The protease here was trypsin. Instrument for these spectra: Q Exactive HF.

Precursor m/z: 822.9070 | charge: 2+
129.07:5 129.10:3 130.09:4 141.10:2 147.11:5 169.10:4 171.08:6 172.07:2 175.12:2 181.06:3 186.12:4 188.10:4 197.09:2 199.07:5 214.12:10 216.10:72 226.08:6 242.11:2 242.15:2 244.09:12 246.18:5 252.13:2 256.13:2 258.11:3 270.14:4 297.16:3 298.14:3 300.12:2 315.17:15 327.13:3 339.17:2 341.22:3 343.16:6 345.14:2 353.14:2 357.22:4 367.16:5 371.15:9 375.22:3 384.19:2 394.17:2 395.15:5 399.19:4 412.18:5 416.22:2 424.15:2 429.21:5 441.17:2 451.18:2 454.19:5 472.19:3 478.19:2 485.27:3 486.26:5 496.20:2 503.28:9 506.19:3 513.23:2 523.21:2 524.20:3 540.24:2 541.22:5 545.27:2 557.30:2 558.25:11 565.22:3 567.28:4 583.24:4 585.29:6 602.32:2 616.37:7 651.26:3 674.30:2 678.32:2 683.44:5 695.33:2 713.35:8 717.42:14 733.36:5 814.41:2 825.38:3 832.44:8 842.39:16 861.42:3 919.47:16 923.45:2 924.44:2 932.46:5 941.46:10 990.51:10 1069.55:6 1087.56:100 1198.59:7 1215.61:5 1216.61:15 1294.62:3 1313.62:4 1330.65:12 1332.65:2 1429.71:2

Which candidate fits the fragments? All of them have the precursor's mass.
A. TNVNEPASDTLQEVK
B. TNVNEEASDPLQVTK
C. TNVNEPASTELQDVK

A
Number of matched b and y ions: 17 for A, 9 for B and 13 for C.

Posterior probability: 99%
Ion assignments: 129.10 (y1-H2O) | 130.09 (y1-NH3) | 141.10 (int(PA-CO)) | 147.11 (y1) | 169.10 (int(PA)) | 186.12 (int(NV-CO)) | 188.10 (a2) | 199.07 (b2-NH3) | 214.12 (int(NV)) | 216.10 (b2) | 226.08 (int(NE-H2O)) | 242.15 (int(LQ)) | 244.09 (int(NE)) | 246.18 (y2) | 256.13 (int(PAS)) | 258.11 (int(QE)) | 297.16 (b3-H2O) | 298.14 (b3-NH3) | 315.17 (b3) | 343.16 (int(VNE)) | 357.22 (y3-H2O) | 375.22 (y3) | 412.18 (b4-NH3) | 429.21 (b4) | 485.27 (y4-H2O) | 486.26 (y4-NH3) | 503.28 (y4) | 540.24 (b5-H2O) | 541.22 (b5-NH3) | 558.25 (b5) | 585.29 (int(PASDTL)) | 616.37 (y5) | 717.42 (y6) | 832.44 (y7) | 919.47 (y8) | 990.51 (y9) | 1069.55 (y10-H2O) | 1087.56 (y10) | 1198.59 (y11-H2O) | 1216.61 (y11) | 1313.62 (y12-NH3) | 1330.65 (y12) | 1429.71 (y13)